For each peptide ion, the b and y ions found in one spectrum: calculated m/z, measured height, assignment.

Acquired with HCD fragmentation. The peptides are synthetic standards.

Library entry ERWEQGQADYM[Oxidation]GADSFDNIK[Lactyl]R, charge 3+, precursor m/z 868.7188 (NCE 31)
175.119	100	y1
286.151	29	b2
359.198	10	y5²⁺
375.235	20	y2
432.732	6	y6²⁺
472.230	24	b3
488.319	10	y3
493.228	23	b8²⁺
550.741	12	b9²⁺
569.280	2	y9²⁺
601.273	26	b4
602.362	3	y4
632.273	15	b10²⁺
671.309	18	y11²⁺
705.791	18	b11²⁺
717.389	47	y5
729.331	43	b5
786.353	20	b6
914.411	3	b7
951.489	55	y7
1002.442	25	y17²⁺
1066.516	53	y8
1100.476	78	b9
1137.553	25	y9
1194.575	82	y10
1263.539	5	b10
1341.610	8	y11
1467.596	3	b12

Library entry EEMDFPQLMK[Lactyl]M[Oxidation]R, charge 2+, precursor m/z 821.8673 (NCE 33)
175.119	15	y1
259.092	38	b2
322.154	7	y2
390.133	4	b3
496.257	25	y7²⁺
505.160	9	b4
522.270	13	y3
569.791	4	y8²⁺
652.228	3	b5
653.311	21	y4
766.395	22	y5
894.454	12	y6
991.506	100	y7
1138.575	12	y8
1253.602	10	y9
1384.642	5	y10

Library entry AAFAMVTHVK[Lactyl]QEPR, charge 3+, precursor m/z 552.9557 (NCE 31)
143.081	53	b2
175.119	41	y1
272.172	83	y2
290.150	37	b3
361.187	13	b4
401.214	14	y3
483.262	40	y7²⁺
492.228	2	b5
529.273	10	y4
533.786	42	y8²⁺
583.320	48	y9²⁺
648.840	77	y10²⁺
684.359	100	y11²⁺
693.348	11	b12²⁺
729.389	43	y5
757.893	35	y12²⁺
793.411	1	y13²⁺
828.457	34	y6
965.516	23	y7
1066.564	28	y8
1165.632	3	y9

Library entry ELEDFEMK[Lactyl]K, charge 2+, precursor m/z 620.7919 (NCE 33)
147.113	36	y1
243.134	91	b2
347.229	100	y2
478.269	75	y3
607.312	68	y4
754.380	57	y5
869.407	87	y6
998.450	87	y7

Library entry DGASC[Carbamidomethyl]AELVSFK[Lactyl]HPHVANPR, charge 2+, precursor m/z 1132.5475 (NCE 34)
173.056	10	b2
175.119	20	y1
244.093	20	b3
272.172	19	y2
386.215	8	y3
457.252	20	y4
790.432	100	y7
927.491	36	y8
1127.607	16	y9
1274.675	19	y10
1361.707	52	y11
1460.776	14	y12
1573.860	10	y13

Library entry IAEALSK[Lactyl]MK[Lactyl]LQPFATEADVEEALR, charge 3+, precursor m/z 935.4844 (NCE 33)
175.119	70	y1
185.128	20	b2
288.203	19	y2
314.171	9	b3
359.240	24	y3
385.208	22	b4
488.283	12	y4
617.325	24	y5
716.394	27	y6
724.357	15	y13²⁺
785.440	12	b7
831.421	19	y7
902.458	47	y8
916.481	10	b8
1031.500	35	y9
1116.597	16	b9
1132.548	53	y10
1203.585	37	y11
1229.681	11	b10
1310.662	9	y22²⁺
1350.654	16	y12
1447.706	100	y13

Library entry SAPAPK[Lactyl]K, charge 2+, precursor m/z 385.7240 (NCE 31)
147.113	5	y1
159.076	26	b2
256.129	2	b3
258.163	1	y4²⁺
306.689	100	y5²⁺
327.166	1	b4
342.208	1	y6²⁺
347.229	9	y2
424.219	1	b5
444.282	74	y3
515.319	23	y4
612.372	40	y5
624.335	1	b6
683.409	1	y6

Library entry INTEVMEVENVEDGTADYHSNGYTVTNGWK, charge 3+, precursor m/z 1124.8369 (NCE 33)
147.113	43	y1
228.134	98	b2
329.182	74	b3
333.192	24	y2
390.214	62	y3
458.225	55	b4
504.257	63	y4
557.293	21	b5
605.304	100	y5
704.373	45	y6
805.420	36	y7
935.921	53	y17²⁺
993.435	38	y18²⁺
1025.505	32	y9
1057.956	57	y19²⁺
1139.548	39	y10
1164.512	54	y21²⁺
1226.580	91	y11
1229.033	45	y22²⁺
1278.567	21	y23²⁺
1343.089	24	y24²⁺
1363.639	62	y12
1408.609	59	y25²⁺
1526.702	52	y13
1641.729	35	y14
1712.766	22	y15

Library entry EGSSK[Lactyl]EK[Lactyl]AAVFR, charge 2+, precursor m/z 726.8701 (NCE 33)
175.119	29	y1
187.071	7	b2
274.103	3	b3
322.187	35	y2
421.256	26	y3
492.293	41	y4
546.806	9	y8²⁺
563.330	60	y5
590.322	2	y9²⁺
662.349	18	y11²⁺
763.446	62	y6
892.489	100	y7
1092.605	29	y8
1179.637	19	y9
1266.669	6	y10
1323.690	2	y11